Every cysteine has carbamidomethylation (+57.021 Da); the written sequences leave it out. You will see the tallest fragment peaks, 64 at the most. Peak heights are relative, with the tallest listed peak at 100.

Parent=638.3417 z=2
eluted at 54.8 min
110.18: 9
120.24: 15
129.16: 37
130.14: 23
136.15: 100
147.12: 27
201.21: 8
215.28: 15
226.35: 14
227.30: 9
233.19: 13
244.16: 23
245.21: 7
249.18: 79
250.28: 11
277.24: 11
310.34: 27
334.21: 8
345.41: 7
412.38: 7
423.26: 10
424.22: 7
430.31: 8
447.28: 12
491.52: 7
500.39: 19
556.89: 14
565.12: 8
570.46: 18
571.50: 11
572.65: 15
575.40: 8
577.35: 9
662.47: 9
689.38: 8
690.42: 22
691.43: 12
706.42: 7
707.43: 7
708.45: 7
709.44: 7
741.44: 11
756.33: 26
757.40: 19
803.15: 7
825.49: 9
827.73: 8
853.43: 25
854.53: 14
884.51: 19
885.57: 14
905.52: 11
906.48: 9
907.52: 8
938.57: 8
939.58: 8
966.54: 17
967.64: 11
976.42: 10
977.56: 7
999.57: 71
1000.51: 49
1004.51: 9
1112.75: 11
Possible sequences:
1. YIDKWFLYK (very strong)
Mods: none
Elemental formula: C66H90N12O14
Calculated monoisotopic mass: 1274.6699 Da
Share of listed intensity explained: 50%
Cleavages seen: 8 of 8
Organism: Homo sapiens
Measured neutral mass: 1274.669 Da
Ion assignments: 120.24 = immonium F, 129.16 = y1-H2O, 147.12 = y1, 249.18 = a2, 277.24 = b2, 310.34 = y2, 423.26 = y3, 491.52 = y7-H2O^2, 500.39 = y7^2, 570.46 = y4, 689.38 = b5-NH3, 706.42 = b5, 756.33 = y5, 825.49 = a6, 853.43 = b6, 854.53 = b6+i, 884.51 = y6, 938.57 = a7, 966.54 = b7, 967.64 = b7+i, 999.57 = y7, 1000.51 = y7+i, 1112.75 = y8

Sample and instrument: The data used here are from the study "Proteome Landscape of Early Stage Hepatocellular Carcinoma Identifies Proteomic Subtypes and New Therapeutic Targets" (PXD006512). The sample material stems from Homo sapiens. enzyme=trypsin. The peptide ions were fragmented by HCD; the mass spectrometer was Orbitrap Fusion. The fragment scans are low resolution (about ±0.5 m/z).